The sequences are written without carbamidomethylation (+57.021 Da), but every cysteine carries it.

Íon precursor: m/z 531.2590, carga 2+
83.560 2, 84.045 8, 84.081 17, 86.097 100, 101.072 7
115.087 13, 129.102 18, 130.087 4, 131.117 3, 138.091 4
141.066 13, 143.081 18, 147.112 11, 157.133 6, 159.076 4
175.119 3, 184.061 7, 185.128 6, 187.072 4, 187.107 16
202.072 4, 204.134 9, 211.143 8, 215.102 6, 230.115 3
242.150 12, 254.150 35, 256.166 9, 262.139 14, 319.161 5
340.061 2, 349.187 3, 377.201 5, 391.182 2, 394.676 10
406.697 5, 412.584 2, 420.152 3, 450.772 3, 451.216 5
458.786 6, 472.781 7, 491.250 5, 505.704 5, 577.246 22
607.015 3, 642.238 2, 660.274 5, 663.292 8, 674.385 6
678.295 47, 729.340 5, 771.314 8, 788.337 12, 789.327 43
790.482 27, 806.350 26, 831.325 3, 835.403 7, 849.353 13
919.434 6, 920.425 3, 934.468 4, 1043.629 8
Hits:
- AAIQTGEEDK (99%)
Matched intensity: 64% | Cleavages seen: 7 of 9 | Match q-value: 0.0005 | Protein: Tetratricopeptide repeat-containing protein (SAMN05444388_10615, A0A1M5PRA7) | Measured neutral mass: 1060.503 Da | Residues the ladder does not order: G6-E7
Matched peaks: 86.097 immonium L/I, 678.295 y6, 789.327 y7-NH3, 806.350 y7, 577.246 y5, 143.081 b2, 129.102 y1-H2O, 84.081 immonium K-NH3, 262.139 y2, 141.066 internal TG-H2O, 115.087 a2, 788.337 y7-H2O, 242.150 internal IQ, 147.112 y1, 394.676 y7-H2O++, 256.166 b3, 84.045 immonium E-H2O, 101.072 immonium Q, 157.133 internal AI-CO, 185.128 internal AI, 919.434 y8, 451.216 y8-H2O++, 159.076 internal TG, 130.087 y1-NH3, 187.072 internal GE, 230.115 internal QT, 391.182 y3

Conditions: Organism of origin: Flavobacterium johnsoniae. Conditions of this sample: strain: CJ1827 (streptomycin-resistant derivative of ATCC 17061); material: cell lysate; medium: Casitone Yeast Extract (CYE); extract: anti-GFP co-immunoprecipitation after DSSO cross-linking. Proteolytic enzyme: trypsin. The experiment used Q Exactive Plus as its mass spectrometer. The peak lists were processed by MaxQuant, which moves fragments of known charge to their 1+ m/z.